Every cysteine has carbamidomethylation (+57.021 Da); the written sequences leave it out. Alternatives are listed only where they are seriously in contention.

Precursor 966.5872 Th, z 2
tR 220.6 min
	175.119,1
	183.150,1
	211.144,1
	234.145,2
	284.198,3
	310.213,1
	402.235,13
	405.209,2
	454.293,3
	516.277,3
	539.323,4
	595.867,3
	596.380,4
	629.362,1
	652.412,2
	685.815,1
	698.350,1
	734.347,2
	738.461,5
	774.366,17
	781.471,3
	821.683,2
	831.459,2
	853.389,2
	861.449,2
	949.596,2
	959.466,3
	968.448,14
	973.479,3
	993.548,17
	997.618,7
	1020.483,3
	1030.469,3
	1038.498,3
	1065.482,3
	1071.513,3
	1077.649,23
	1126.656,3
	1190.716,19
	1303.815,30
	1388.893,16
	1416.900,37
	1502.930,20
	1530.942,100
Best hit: VALVAAGRPIEILLNPASK
Certainty: 90%
PTMs: none
Calculated monoisotopic mass: 1931.1568 Da
Precursor error: +1.6 ppm
Matched intensity: 68%
Bond coverage: 8 of 18
From protein: DnaK family protein (BN1205_067845, V4ZFG5)
Order not fixed by the main ion series: V1-L3, V4-R8, P9-E11, P16-A17, S18-K19
Identified fragments: 234.145 -> y2, 402.235 -> y4, 516.277 -> y5, 629.362 -> y6, 284.198 -> b3, 738.461 -> b8, 1077.649 -> b11, 539.323 -> b11(2+), 1190.716 -> b12, 595.867 -> b12(2+), 1303.815 -> b13, 652.412 -> b13(2+), 1416.900 -> b14, 1530.942 -> b15, 1388.893 -> a14, 183.150 -> internal-PI-CO, 211.144 -> internal-PI

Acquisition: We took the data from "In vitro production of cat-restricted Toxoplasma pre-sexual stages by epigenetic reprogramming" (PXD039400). Species in the dataset: Homo sapiens and Toxoplasma gondii RH. The sample: strain: RH AP2XII-1 mAID / AP2XI-2 mAID; material: infected human foreskin fibroblast cells; genotype: AP2XII-1 and AP2XI-2 conditional double knockdown (auxin-inducible degron); treatment: indole-3-acetic acid (AP2 depletion); time: 48 h; medium: DMEM with 10% fetal bovine serum. The peptides result from digestion with trypsin. The measurements were made on Q Exactive HF.